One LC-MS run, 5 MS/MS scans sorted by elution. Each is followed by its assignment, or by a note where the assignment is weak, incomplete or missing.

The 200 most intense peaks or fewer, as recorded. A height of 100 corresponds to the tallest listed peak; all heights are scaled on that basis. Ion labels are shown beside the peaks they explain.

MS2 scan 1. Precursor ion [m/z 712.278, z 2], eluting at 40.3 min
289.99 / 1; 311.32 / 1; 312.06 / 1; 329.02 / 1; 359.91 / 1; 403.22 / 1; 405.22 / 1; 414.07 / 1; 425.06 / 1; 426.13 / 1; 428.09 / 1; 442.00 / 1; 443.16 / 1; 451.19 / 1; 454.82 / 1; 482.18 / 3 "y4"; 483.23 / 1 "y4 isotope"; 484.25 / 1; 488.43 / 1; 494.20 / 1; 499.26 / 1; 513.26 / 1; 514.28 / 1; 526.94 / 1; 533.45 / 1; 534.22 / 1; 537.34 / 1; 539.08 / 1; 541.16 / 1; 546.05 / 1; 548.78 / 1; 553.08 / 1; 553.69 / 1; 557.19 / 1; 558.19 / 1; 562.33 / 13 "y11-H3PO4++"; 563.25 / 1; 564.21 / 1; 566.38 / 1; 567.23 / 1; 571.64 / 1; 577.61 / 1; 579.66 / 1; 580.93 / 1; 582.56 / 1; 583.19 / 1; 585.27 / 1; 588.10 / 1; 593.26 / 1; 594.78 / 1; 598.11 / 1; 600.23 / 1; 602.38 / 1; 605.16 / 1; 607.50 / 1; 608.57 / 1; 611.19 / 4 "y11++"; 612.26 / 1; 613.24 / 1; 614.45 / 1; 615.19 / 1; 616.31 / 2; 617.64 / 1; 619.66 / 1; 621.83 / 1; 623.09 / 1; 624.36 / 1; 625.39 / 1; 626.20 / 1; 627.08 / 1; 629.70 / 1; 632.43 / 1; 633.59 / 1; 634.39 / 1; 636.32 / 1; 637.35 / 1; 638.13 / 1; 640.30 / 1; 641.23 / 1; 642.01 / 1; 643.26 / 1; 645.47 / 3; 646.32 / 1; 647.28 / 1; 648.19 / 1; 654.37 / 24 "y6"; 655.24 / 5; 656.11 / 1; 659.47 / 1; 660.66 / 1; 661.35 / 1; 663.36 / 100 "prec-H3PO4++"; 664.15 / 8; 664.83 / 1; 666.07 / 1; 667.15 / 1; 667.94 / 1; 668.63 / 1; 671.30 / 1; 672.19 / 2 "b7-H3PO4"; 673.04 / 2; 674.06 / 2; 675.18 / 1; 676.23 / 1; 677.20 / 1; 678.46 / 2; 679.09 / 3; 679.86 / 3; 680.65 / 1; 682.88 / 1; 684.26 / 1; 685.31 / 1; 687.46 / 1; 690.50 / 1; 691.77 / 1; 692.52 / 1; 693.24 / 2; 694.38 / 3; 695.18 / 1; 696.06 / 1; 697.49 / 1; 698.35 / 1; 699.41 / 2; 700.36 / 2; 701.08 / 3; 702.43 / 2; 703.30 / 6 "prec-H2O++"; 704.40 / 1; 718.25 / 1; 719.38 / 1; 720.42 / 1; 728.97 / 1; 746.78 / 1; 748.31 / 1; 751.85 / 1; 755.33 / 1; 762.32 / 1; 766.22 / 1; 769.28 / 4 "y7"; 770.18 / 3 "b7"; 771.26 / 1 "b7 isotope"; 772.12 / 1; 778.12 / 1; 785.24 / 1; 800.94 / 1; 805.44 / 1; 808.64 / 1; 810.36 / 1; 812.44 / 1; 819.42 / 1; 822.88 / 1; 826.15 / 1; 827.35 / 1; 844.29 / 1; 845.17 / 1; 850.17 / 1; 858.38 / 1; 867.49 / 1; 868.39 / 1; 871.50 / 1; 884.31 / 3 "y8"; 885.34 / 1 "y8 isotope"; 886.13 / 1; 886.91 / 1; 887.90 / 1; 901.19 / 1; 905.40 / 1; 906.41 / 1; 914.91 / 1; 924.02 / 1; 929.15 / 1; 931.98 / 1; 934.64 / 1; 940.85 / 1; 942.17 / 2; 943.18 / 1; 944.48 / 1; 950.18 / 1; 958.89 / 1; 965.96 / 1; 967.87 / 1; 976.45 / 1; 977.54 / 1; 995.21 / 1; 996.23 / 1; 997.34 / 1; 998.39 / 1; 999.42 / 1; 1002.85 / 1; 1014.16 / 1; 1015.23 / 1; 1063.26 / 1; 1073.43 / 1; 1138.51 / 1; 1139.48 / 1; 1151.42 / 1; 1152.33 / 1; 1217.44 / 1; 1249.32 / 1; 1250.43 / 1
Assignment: SDGS[Phospho]LDDGDGIHR, 0.99

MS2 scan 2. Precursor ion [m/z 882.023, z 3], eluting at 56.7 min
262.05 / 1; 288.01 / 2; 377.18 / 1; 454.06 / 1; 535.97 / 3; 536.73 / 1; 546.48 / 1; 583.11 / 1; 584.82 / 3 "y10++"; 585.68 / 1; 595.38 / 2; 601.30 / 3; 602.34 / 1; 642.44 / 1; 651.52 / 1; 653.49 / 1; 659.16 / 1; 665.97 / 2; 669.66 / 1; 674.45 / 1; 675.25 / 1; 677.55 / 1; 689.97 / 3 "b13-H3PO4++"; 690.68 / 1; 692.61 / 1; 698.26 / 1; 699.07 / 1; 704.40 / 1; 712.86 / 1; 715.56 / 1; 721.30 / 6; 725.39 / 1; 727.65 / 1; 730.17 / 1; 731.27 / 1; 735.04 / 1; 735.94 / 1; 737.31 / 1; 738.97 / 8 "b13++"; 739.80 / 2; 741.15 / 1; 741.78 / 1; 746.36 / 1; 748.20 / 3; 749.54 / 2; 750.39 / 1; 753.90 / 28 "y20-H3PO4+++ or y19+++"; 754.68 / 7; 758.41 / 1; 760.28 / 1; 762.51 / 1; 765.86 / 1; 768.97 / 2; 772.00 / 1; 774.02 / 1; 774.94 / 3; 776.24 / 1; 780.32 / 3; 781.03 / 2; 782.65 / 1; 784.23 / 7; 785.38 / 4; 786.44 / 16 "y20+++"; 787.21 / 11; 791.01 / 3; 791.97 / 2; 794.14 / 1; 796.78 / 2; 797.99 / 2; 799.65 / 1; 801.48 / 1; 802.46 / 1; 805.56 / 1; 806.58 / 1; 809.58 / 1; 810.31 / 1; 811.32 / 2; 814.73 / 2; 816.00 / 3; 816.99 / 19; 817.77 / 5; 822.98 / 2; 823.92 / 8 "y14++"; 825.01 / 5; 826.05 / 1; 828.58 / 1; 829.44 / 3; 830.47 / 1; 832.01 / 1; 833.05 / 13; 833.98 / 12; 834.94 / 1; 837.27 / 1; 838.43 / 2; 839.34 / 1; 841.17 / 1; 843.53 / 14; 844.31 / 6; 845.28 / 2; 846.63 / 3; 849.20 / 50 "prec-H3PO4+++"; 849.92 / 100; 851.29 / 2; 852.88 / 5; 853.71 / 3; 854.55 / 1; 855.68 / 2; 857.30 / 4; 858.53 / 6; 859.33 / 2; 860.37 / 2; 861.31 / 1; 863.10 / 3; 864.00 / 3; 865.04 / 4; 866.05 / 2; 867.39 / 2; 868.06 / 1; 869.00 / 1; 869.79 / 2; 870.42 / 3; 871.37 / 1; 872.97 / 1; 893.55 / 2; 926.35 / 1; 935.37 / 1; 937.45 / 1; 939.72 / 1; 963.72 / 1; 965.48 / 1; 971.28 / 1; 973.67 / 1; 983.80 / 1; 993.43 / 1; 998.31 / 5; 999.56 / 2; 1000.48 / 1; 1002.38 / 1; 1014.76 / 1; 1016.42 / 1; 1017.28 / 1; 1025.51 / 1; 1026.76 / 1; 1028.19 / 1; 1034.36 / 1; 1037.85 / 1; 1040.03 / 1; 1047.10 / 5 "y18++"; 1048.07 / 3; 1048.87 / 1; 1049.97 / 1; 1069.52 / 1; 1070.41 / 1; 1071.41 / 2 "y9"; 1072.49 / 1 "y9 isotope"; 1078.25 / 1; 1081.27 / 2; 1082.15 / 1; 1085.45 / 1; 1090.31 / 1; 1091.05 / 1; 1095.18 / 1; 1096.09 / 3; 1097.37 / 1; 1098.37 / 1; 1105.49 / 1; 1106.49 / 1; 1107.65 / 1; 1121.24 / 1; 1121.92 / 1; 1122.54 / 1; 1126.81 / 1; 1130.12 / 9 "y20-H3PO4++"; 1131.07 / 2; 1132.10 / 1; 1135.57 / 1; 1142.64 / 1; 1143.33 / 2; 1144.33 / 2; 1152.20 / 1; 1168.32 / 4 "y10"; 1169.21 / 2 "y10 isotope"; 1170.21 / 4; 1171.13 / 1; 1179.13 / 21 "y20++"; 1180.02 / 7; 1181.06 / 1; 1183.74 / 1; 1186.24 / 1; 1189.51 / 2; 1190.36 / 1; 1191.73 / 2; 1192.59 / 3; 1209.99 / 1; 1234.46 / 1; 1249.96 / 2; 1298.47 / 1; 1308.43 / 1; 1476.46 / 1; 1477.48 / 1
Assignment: TGEPS[Phospho]PPHDVLHEPPDTVS[Phospho]DDDK, 0.55 / TGEPS[Phospho]PPHDVLHEPPDT[Phospho]VSDDDK, 0.45

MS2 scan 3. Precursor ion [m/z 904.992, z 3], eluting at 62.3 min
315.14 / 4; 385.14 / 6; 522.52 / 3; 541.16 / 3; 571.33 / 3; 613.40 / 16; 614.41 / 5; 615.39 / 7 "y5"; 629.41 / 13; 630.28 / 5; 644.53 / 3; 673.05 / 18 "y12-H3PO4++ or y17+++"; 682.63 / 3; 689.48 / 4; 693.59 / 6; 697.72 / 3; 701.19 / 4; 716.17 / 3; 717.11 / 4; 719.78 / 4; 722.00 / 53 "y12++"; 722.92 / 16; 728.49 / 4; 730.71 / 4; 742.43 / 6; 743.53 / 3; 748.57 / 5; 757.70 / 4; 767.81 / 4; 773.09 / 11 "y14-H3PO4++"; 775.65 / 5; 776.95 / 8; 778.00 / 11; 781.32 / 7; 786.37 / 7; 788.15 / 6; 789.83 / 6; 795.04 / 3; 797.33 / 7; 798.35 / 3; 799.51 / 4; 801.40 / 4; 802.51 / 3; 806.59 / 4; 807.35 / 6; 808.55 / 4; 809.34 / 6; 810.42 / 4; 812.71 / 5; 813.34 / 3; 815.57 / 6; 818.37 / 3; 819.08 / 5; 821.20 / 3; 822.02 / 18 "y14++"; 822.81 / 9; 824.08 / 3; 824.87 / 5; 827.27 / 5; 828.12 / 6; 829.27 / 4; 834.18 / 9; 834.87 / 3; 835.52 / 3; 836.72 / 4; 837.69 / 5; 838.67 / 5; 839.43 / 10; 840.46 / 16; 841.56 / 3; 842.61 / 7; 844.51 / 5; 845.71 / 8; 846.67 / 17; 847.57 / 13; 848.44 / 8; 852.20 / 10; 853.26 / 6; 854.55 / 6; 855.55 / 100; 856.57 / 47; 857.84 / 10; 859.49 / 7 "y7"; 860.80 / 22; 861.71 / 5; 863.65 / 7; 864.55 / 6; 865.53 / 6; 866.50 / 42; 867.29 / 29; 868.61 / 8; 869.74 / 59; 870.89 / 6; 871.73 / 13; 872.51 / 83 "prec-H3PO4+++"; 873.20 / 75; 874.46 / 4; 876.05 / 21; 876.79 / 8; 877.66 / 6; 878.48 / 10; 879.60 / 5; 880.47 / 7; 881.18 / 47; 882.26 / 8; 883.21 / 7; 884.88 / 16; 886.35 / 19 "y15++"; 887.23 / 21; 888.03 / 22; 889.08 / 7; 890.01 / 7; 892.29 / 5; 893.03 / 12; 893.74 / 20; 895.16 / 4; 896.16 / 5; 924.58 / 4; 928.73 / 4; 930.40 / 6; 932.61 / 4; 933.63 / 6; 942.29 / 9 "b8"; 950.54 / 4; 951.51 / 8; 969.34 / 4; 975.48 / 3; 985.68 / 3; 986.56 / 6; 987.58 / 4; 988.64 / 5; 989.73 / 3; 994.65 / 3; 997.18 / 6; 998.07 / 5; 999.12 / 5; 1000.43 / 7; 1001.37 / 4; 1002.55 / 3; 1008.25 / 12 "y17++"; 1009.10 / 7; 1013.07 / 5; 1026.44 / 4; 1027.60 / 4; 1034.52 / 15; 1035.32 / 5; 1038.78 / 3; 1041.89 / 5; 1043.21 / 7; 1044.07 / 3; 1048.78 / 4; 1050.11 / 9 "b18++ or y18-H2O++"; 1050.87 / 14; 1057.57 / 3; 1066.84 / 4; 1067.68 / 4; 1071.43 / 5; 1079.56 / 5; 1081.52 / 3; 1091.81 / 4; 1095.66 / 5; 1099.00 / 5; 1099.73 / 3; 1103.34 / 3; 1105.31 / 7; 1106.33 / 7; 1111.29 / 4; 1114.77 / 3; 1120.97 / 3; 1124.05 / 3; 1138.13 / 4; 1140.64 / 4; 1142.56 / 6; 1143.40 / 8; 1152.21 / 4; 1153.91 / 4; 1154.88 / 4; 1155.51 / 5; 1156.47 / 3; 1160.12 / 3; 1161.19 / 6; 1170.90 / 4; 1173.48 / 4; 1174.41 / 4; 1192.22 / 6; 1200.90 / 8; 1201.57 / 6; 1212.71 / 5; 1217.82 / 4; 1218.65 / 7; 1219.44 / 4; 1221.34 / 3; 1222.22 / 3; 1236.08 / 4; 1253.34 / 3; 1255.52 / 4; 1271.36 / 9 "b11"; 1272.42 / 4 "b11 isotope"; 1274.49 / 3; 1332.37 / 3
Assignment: DGS[Phospho]EQTDEEAEGPFS[Phospho]DDEMVTHK, 0.60 / DGSEQT[Phospho]DEEAEGPFS[Phospho]DDEMVTHK, 0.25

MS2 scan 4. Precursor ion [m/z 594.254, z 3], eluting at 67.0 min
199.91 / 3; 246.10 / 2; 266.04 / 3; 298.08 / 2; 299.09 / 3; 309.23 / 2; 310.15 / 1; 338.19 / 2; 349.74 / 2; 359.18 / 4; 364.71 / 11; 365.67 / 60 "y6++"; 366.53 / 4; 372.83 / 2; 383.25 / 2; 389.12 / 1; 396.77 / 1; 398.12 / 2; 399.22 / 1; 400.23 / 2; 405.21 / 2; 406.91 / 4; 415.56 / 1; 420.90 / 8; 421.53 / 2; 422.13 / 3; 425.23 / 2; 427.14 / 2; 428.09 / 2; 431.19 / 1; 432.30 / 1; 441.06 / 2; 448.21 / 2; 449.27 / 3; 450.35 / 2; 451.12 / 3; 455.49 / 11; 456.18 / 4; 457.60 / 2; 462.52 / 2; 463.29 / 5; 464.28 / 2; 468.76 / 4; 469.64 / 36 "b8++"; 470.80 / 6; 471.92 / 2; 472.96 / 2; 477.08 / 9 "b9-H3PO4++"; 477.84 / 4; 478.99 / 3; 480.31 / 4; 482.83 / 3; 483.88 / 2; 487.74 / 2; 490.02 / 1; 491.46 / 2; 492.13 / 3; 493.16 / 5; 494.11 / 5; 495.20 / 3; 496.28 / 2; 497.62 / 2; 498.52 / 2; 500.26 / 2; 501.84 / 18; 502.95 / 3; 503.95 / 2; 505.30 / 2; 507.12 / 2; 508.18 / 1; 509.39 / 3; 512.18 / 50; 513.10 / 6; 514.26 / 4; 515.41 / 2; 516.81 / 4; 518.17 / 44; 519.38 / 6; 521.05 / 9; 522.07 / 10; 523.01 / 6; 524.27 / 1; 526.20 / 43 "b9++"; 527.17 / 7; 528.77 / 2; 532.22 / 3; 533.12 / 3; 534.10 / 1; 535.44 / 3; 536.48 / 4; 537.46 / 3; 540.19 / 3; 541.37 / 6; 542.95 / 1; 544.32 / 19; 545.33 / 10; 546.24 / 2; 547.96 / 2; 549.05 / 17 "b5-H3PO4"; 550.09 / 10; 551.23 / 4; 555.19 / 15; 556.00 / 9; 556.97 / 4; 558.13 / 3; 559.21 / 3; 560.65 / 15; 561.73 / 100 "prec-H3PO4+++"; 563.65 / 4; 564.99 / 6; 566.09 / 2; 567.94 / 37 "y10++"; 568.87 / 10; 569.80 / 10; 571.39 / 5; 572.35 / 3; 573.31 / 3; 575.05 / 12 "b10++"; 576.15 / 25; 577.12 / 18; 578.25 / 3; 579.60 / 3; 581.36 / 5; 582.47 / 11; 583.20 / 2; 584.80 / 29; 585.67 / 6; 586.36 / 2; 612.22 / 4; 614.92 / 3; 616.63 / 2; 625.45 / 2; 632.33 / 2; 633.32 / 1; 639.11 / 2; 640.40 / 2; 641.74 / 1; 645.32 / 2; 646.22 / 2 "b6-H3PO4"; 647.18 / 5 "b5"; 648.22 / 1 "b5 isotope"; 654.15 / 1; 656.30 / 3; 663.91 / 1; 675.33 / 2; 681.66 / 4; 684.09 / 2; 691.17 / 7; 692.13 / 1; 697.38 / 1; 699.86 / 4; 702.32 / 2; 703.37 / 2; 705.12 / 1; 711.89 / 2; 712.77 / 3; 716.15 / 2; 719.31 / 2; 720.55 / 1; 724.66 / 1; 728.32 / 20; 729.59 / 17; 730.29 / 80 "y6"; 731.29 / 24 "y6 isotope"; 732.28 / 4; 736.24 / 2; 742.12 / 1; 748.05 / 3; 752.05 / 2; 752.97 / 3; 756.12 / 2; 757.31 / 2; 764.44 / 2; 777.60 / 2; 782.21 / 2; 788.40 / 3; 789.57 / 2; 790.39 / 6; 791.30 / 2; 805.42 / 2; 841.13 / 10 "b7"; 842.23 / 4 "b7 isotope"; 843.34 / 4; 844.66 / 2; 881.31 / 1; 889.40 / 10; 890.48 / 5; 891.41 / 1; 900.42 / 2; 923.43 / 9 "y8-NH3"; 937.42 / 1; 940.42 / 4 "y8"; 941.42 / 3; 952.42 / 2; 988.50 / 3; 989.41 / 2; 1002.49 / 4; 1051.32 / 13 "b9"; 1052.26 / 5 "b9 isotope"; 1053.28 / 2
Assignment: SQS[Phospho]PS[Phospho]PPPLPEDLEK, 0.45 / S[Phospho]QSPS[Phospho]PPPLPEDLEK, 0.35 / S[Phospho]QS[Phospho]PSPPPLPEDLEK, 0.15

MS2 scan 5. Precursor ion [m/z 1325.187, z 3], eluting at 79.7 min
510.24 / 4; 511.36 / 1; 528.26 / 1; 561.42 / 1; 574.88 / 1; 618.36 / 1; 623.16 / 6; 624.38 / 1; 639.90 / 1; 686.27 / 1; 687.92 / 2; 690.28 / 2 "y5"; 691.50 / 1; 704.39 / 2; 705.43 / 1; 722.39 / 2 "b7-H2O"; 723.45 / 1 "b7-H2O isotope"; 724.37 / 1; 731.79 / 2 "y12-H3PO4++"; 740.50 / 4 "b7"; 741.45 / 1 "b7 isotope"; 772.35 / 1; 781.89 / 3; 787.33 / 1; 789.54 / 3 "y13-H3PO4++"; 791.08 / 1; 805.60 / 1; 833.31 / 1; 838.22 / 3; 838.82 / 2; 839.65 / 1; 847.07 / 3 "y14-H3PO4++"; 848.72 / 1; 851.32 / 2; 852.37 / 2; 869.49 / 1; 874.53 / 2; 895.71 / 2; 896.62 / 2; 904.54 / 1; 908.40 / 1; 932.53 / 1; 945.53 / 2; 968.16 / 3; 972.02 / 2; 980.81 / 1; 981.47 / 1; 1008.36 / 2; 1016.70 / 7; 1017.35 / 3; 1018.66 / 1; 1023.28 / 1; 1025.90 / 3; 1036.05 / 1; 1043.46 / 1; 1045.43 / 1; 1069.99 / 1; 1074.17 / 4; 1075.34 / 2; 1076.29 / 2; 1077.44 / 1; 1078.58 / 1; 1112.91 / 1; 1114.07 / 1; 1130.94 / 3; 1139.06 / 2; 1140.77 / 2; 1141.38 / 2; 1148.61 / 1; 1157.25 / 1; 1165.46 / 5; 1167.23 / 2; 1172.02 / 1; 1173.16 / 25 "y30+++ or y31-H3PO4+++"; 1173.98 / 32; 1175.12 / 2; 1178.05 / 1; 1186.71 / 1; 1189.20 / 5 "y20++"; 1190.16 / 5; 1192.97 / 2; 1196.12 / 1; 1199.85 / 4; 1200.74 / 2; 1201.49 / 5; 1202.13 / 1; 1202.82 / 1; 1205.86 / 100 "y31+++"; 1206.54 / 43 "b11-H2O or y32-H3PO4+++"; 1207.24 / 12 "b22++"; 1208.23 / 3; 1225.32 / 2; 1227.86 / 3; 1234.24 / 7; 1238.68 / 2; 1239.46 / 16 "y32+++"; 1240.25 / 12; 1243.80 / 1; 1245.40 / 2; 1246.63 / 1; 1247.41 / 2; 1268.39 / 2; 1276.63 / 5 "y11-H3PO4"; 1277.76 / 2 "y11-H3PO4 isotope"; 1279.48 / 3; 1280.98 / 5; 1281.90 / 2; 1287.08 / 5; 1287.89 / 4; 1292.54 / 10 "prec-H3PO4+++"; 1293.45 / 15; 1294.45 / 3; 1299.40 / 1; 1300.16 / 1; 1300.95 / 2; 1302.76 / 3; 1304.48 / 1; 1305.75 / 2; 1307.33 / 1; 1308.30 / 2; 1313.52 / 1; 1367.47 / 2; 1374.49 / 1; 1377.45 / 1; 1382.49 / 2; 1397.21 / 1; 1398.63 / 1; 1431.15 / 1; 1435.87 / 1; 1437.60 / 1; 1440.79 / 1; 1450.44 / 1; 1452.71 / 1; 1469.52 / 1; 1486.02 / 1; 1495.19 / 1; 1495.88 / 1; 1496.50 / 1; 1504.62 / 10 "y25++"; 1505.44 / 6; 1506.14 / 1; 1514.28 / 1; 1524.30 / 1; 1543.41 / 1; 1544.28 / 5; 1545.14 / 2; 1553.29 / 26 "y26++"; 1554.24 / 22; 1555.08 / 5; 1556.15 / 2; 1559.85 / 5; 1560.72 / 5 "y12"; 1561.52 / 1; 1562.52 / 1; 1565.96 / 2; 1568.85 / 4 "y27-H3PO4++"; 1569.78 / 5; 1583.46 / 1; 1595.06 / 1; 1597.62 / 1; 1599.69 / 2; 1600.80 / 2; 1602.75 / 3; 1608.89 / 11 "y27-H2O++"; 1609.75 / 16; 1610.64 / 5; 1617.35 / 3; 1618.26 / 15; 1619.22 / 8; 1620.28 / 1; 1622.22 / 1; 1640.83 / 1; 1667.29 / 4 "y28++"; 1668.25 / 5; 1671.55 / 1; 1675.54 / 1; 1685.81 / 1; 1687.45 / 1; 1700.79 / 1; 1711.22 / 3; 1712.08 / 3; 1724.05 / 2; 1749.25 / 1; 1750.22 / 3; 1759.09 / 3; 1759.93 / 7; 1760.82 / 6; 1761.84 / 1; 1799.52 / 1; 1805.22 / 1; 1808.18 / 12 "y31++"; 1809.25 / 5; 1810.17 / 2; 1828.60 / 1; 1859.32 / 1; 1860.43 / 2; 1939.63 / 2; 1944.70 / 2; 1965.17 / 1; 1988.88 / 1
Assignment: EETPPSVEPEEEEDTEDAGLDDWEAMAS[Phospho]DEEREK, 0.99

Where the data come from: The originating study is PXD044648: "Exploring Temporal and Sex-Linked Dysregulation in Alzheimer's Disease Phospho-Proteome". Sample source (organism): Mus musculus. The sample: material: hippocampus; time: 9 months of age; extract: TiO2-enriched phosphopeptides. Digested with trypsin. Tandem mass spectra were obtained on LTQ Orbitrap Elite by means of CID fragmentation. Fragment tolerance: 0.5 m/z.